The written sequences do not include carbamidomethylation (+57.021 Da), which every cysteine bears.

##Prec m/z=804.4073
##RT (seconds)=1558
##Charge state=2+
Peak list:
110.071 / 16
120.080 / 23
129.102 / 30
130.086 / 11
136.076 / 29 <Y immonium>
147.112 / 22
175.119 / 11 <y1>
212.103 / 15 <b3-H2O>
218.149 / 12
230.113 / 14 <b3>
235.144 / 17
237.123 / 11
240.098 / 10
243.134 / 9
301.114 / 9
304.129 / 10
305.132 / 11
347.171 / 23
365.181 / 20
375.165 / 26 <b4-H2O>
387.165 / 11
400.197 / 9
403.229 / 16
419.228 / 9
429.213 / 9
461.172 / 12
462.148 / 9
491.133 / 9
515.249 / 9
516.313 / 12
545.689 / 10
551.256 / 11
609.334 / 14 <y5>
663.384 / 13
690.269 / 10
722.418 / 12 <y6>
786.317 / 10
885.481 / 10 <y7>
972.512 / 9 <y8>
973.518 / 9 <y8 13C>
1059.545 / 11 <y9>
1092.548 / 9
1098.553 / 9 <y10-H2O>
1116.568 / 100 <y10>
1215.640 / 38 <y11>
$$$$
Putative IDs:
1. AGTYVGSSYLYLSAR - secure
PTMs: none; Elemental formula: C73H110N18O23; Backbone bonds with an ion: 9 of 14; Measured neutral mass: 1606.800 Da; Order not shown by the fragments: A1-T3, Y11-A14

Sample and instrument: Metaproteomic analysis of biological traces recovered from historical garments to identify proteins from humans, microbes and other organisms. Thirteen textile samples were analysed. Recorded for this sample: material: biological traces on historical clothing; extract: SDS-PAGE single band, trypsin digest. The proteins underwent trypsin digestion. Which instrument? Orbitrap Astral.